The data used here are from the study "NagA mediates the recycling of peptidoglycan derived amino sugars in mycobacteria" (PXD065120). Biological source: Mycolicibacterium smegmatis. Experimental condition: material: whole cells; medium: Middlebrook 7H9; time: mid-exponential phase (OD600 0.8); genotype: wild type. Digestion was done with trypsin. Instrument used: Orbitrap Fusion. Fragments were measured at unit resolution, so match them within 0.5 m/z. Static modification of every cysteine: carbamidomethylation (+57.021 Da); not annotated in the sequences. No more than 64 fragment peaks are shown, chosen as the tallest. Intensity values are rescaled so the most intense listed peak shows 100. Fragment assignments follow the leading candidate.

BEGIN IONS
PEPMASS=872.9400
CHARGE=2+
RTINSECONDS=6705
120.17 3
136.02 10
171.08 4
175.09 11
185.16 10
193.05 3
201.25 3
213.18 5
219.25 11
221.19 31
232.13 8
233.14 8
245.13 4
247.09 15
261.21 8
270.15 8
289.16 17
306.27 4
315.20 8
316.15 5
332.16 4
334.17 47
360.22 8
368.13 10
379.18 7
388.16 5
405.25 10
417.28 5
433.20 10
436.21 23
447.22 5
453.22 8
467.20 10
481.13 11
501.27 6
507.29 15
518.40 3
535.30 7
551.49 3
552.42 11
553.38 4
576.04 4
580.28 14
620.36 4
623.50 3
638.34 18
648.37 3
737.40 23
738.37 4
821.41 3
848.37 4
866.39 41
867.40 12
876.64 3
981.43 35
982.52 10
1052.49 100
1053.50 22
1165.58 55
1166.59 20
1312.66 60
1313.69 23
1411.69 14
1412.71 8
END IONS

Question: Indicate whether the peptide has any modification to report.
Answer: None to report.

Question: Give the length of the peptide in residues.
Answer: It contains 16 residues.

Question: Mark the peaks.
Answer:
* 175.09 = y1
* 232.13 = y2
* 379.18 = y3
* 436.21 = y4
* 507.29 = y5
* 638.34 = y6
* 737.40 = y7
* 866.39 = y8
* 981.43 = y9
* 1052.49 = y10
* 1165.58 = y11
* 1312.66 = y12
* 1411.69 = y13
* 221.19 = b2
* 334.17 = b3
* 433.20 = b4
* 580.28 = b5
* 620.36 = y6-18
* 848.37 = y8-18
* 193.05 = a2
* 306.27 = a3
* 405.25 = a4
* 552.42 = a5
* 120.17 = Imm-F
* 738.37 = y7 M+1
* 867.40 = y8 M+1
* 982.52 = y9 M+1
* 1053.50 = y10 M+1
* 1166.59 = y11 M+1
* 1313.69 = y12 M+1
* 1412.71 = y13 M+1

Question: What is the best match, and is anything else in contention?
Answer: YGIVFIADEVMAGFGR [very high]